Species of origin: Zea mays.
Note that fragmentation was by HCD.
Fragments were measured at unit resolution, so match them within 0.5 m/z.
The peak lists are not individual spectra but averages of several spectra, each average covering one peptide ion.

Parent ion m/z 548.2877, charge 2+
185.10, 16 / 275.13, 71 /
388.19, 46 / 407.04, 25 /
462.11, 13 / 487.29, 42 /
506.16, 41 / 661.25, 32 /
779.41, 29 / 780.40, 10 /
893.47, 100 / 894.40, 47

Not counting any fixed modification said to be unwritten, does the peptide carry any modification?
The answer is no.

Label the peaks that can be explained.
185.10 [b(2)-H2O]; 275.13 [y(2)]; 388.19 [y(3)]; 462.11 [b(5)-H2O]; 487.29 [y(4)]; 779.41 [y(6)]; 780.40 [y(6) isotope]; 893.47 [y(8)]; 894.40 [y(8) isotope]

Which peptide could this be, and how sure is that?
  SDGGYEVIKK: very strong, 99%

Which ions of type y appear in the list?
y2, y3, y4, y6 and y8.

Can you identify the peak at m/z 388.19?
The peak at m/z 388.19 is y(3): the last 3 residues (IKK), charge 1+.